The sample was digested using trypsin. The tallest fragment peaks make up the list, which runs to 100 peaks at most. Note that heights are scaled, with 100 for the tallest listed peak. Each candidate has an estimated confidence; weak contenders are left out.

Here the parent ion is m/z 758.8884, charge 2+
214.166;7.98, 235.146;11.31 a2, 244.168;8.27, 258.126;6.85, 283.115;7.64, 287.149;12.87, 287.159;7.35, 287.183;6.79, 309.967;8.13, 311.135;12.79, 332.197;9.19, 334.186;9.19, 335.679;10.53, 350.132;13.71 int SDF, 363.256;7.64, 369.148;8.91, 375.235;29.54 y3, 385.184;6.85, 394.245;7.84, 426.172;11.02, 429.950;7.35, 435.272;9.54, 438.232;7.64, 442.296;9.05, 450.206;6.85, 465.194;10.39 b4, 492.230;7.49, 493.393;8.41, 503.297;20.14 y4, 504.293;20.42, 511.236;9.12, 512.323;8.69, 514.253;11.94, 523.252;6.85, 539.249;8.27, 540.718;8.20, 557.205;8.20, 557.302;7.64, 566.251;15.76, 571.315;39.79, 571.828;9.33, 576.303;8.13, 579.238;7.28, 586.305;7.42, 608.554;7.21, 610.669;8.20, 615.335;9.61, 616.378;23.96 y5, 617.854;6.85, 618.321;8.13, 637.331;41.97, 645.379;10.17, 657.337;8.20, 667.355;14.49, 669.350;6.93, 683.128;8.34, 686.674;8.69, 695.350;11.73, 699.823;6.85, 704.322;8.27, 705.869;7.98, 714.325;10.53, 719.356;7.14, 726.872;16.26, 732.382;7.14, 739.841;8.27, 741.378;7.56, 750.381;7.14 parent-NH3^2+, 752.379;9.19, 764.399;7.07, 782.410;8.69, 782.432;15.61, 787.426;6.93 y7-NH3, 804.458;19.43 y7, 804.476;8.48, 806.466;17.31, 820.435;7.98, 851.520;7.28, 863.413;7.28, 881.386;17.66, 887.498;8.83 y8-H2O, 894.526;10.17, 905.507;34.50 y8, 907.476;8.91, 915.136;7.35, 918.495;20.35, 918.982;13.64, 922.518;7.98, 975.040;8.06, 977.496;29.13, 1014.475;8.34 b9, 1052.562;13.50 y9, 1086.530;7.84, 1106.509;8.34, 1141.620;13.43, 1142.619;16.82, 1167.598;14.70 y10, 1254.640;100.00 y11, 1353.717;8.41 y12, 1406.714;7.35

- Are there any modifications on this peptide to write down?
  No modifications to list.

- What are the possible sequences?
  - YVSDFTSTLQSIR (almost certain, 99%)